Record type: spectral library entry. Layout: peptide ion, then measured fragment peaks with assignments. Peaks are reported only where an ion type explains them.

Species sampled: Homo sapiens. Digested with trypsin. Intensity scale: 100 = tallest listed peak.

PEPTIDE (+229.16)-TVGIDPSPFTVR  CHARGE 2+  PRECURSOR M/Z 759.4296
175.119	26	y1
230.170	27	tag ion
331.218	20	b1
402.289	6	a2
430.284	8	b2
487.308	6	b3
715.420	48	b5
803.444	100	y7
899.511	8	b7
Estimated confidence: secure, 99%

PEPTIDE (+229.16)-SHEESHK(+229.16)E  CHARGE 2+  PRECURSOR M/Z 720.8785
110.071	12	H immonium
230.170	100	tag ion
289.208	14	a1
317.203	32	b1
426.264	14	a2
454.263	20	b2
505.318	40	y2
555.306	10	a3
583.304	21	b3
642.377	24	y3
647.356	5	b7 2+
684.352	5	a4
711.401	4	y4-H2O
712.347	25	b4
729.407	30	y4
771.385	4	a5
781.375	4	b5-H2O
799.374	15	b5
840.435	5	y5-H2O
858.460	20	y5
908.440	9	a6
936.435	18	b6
987.503	19	y6
1124.544	13	y7
Estimated confidence: secure, 99%

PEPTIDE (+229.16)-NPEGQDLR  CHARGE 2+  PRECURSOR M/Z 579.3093
112.087	4	R-NH3 immonium
158.092	9	y1-NH3
175.119	33	y1
186.087	2	int GQ
199.107	2	int PE-CO
201.123	3	int DL-CO
227.103	4	int PE
229.118	1	int DL
230.170	32	tag ion
271.176	9	y2-NH3
284.124	2	int PEG
288.203	100	y2
301.115	3	int GQD
316.218	14	a1
344.213	38	b1
386.204	2	y3-NH3
412.185	3	int PEGQ
441.265	2	b2
527.210	7	int PEGQD
542.312	3	a3
570.309	10	b3
588.309	9	y5
627.332	5	b4
727.391	2	a5
755.391	4	b5
797.379	3	y7-NH3
814.404	15	y7
853.386	4	b6-NH3
870.415	27	b6
Estimated confidence: secure, 99%

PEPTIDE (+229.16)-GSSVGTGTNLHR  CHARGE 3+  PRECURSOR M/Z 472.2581
110.072	20	H immonium
112.087	4	R-NH3 immonium
158.092	5	y1-NH3
175.119	40	y1
198.087	4	int TN-H2O
216.098	3	int TN
230.170	6	tag ion
251.150	4	int LH
255.109	3	int GTN-H2O
273.119	2	int GTN
287.191	6	b1
294.167	3	y2-H2O
295.151	9	y2-NH3
312.178	19	y2
346.230	5	a2
356.214	2	b2-H2O
374.223	21	b2
408.238	2	y3-NH3
425.263	15	y3
433.261	32	a3
443.245	20	b3-H2O
461.256	100	b3
522.278	6	y4-NH3
532.329	25	a4
539.304	21	y4
542.312	4	b4-H2O
560.324	25	b4
589.348	2	a5
617.346	32	b5
640.352	12	y5
679.363	5	y6-H2O
690.400	4	a6
697.374	26	y6
718.397	4	b6
775.412	4	b7
780.409	2	y7-H2O
798.422	5	y7
837.433	5	y8-H2O
855.443	13	y8
990.501	2	b9
Estimated confidence: secure, 99%

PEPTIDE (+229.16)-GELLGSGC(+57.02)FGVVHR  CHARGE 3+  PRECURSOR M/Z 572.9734
110.071	33	H immonium
120.081	52	F immonium
133.043	24	C(cam) immonium
175.119	49	y1
230.170	58	tag ion
237.135	4	int VH
295.152	8	y2-NH3
312.178	17	y2
388.240	9	a2
394.224	5	y3-NH3
411.247	24	y3
416.234	62	b2
501.323	19	a3
510.316	10	y4
529.318	100	b3
567.336	62	y5
614.407	5	a4
642.402	49	b4
699.432	30	b5
714.405	27	y6
786.451	7	b6
843.484	7	b7
874.431	9	y7
931.455	5	y8
975.517	8	a8
1003.518	6	b8
Estimated confidence: secure, 99%